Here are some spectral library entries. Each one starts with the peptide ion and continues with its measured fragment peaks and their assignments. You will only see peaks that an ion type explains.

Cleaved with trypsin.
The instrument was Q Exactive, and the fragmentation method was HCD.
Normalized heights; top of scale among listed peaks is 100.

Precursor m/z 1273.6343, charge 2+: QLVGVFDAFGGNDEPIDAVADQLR
175.119 24 <y1>; 183.149 12 <int PI-CO>; 211.144 8 <int PI>; 214.155 16 <a2>; 224.139 6 <b2-H2O>; 242.150 24 <b2>; 288.204 11 <y2>; 324.192 14 <b3-NH3>; 326.171 39 <int PID>; 341.219 22 <b3>;
381.213 33 <b4-NH3>; 398.241 25 <b4>; 399.239 6 <y3-NH3>; 416.262 39 <y3>; 419.191 9 <int GVFD>; 469.315 13 <a5>; 479.298 7 <b5-H2O>; 480.282 52 <b5-NH3>; 497.309 19 <b5>; 531.290 23 <y4>;
602.326 66 <y5>; 627.353 13 <b6-NH3>; 701.396 26 <y6>; 741.395 16 <b7-H2O>; 742.385 14 <b7-NH3>; 759.408 8 <b7>; 772.432 63 <y7>; 812.435 9 <b8-H2O>; 813.417 19 <b8-NH3>; 887.459 33 <y8>;
960.490 9 <b9-NH3>; 977.512 11 <b9>; 1097.596 93 <y10>; 1208.638 7 <y11-H2O>; 1226.637 36 <y11>; 1264.638 38 <precursor-H2O²⁺>; 1320.617 6 <b13>; 1341.662 21 <y12>; 1455.710 17 <y13>; 1512.731 29 <y14>;
1569.751 100 <y15>; 1716.823 54 <y16>; 1787.856 38 <y17>; 1902.892 31 <y18>; 2049.967 42 <y19>; 2206.048 16 <y21>
Estimated probability: 0.99

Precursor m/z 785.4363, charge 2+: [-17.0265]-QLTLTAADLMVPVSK
129.102 13 <y1-H2O>; 147.113 11 <y1>; 197.128 15 <a2>; 234.145 18 <y2>; 298.177 10 <a3>; 326.170 14 <b3>; 411.260 9 <a4>; 421.245 8 <b4-H2O>; 430.267 100 <y4>; 439.257 12 <b4>;
522.294 32 <b5-H2O>; 523.285 6 <b5-NH3>; 529.337 13 <y5>; 540.302 23 <b5>; 593.330 26 <b6-H2O>; 660.376 13 <y6>; 682.376 11 <b7>; 773.461 7 <y7>; 797.408 17 <b8>; 888.488 16 <y8>;
910.485 7 <b9>; 959.518 21 <y9>; 1030.556 30 <y10>; 1113.586 6 <y11-H2O>; 1131.607 16 <y11>
Estimated probability: 0.99